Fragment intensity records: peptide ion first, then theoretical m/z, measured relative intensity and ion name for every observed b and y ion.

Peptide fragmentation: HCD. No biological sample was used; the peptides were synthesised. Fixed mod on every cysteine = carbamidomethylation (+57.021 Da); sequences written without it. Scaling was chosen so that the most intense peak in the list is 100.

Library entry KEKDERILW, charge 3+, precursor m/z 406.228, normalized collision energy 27
205.097	63	y1
251.137	2	b4++
258.145	2	b2
318.181	9	y2
393.709	20	b6++
450.251	24	b7++
480.269	4	y7++
501.267	5	b4
506.793	100	b8++
544.790	14	y8++
587.366	5	y4
630.309	1	b5
716.409	5	y5
786.410	1	b6
831.436	6	y6
899.495	2	b7
959.531	4	y7

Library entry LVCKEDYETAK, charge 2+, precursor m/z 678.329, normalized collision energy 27
147.113	9	y1
213.160	14	b2
218.150	7	y2
319.198	9	y3
373.190	11	b3
448.240	2	y4
492.238	2	y8++
501.285	2	b4
519.234	1	b8++
569.758	1	b9++
572.253	100	y9++
605.276	1	b10++
611.304	12	y5
621.787	25	y10++
630.328	3	b5
726.330	6	y6
745.355	6	b6
855.373	24	y7
908.418	2	b7
983.468	20	y8
1037.461	4	b8
1138.509	2	b9
1143.499	38	y9
1209.546	3	b10

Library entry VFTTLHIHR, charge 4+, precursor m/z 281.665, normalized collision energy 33
156.593	4	y2++
175.119	89	y1
247.144	4	b2
281.664	51	y4++
312.178	65	y2
338.206	5	y5++
425.262	100	y3
562.321	63	y4
562.324	63	b5
675.405	22	y5

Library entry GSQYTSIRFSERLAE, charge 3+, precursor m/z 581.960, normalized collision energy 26
145.061	12	b2
148.060	3	y1
219.098	1	y2
273.119	9	b3
352.682	1	y6++
436.183	3	b4
447.227	1	b8++
488.283	1	y4
504.267	7	y8++
537.230	1	b5
560.809	8	y9++
564.278	2	b10++
604.325	25	y10++
617.325	1	y5
654.849	61	y11++
704.357	1	y6
736.381	100	y12++
763.392	1	b13++
798.910	1	b14++
800.410	28	y13++
851.426	1	y7

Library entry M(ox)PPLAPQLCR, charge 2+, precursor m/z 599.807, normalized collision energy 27
175.119	4	y1
245.095	17	b2
335.150	4	y2
337.176	3	y5++
342.148	4	b3
372.695	5	y6++
448.234	2	y3
455.232	10	b4
477.763	93	y8++
526.289	55	y9++
673.345	84	y5
744.382	45	y6
857.466	16	y7
864.465	2	b8
954.519	100	y8
1051.572	11	y9

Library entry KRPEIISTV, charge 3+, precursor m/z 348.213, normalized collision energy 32
118.086	100	y1
219.134	9	y2
256.153	12	b4++
285.203	13	b2
312.695	15	b5++
369.237	6	b6++
511.299	88	b4
624.383	96	b5
737.467	14	b6
824.499	12	b7

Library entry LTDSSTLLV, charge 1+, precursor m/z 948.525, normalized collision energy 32
215.139	81	b2
231.170	25	y2
330.166	40	b3
417.198	100	b4
504.230	43	b5
605.278	81	b6
718.362	67	b7
831.446	16	b8

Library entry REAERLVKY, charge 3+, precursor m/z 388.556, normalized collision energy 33
182.081	48	y1
286.151	7	b2
310.176	7	y2
321.670	100	b5++
339.719	1	y5++
357.188	10	b3
378.212	42	b6++
409.245	1	y3
427.746	49	b7++
486.231	17	b4
491.793	87	b8++
642.332	1	b5
755.416	2	b6
854.484	2	b7

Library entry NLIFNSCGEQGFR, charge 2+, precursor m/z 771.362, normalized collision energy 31
175.119	6	y1
228.134	60	b2
322.187	1	y2
341.218	40	b3
379.209	7	y3
427.185	1	y7++
488.287	2	b4
507.267	10	y4
601.256	1	y10++
636.310	2	y5
657.798	1	y11++
689.362	1	b6
693.331	13	y6
853.362	17	y7
940.394	29	y8
1054.437	45	y9
1201.505	100	y10
1314.590	28	y11